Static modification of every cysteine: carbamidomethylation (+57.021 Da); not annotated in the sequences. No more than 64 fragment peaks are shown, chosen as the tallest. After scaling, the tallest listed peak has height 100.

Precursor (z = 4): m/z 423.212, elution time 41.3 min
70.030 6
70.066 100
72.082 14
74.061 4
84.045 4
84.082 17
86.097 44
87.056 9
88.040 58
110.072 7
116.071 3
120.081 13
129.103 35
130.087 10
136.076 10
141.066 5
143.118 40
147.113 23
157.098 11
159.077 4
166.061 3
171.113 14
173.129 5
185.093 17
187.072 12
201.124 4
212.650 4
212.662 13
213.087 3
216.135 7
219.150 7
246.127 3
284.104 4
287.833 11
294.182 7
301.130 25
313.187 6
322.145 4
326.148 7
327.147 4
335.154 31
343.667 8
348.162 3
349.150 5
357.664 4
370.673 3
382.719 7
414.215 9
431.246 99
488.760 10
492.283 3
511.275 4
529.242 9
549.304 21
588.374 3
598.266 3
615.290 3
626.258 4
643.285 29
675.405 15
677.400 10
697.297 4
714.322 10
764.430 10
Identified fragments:
70.066,imm P
74.061,y1(2+)
84.082,imm K-NH3
86.097,imm L/I
87.056,imm N
88.040,imm D
110.072,imm H
120.081,imm F
129.103,y1-H2O
130.087,y1-NH3
136.076,imm Y
147.113,y1
157.098,int. PS-CO
159.077,int. AD-CO
185.093,int. PS
187.072,int. AD
213.087,int. DP
216.135,int. SK
287.833,y8(3+)
294.182,y2
301.130,b2
313.187,int. PSK
322.145,b5(2+)
349.150,b6-NH3(2+)
357.664,b6(2+)
382.719,y7(2+)
414.215,b3
431.246,y8(2+)
488.760,y9(2+)
492.283,y4
529.242,b4
549.304,y5
615.290,a5
626.258,b5-NH3
643.285,b5
677.400,y6
697.297,b6-NH3
714.322,b6
764.430,y7
Sequences that fit:
* YHIDNADPSKGPTFK	0.99
Elemental formula: C76H112N20O24
Intensity explained: 76%
Backbone bonds with an ion: 12 of 14
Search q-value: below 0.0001
Protein: Fatty acid synthase subunit alpha, fungi type (CNAG_02100, J9VSX5)
Residues: 37-51
Organism: Cryptococcus neoformans
Precursor neutral mass: 1688.819 Da
Residues whose order the peaks leave open: Y1-H2, P12-T13

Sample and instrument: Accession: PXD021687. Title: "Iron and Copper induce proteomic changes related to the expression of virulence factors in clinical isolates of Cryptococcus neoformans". The sample was obtained from Cryptococcus neoformans VNI. Sample conditions: strain: clinical isolate 2807 (VNI); material: cytoplasmic protein extract of yeast cells; medium: minimal medium. The sample was digested using trypsin. Analysis was carried out on Q Exactive HF.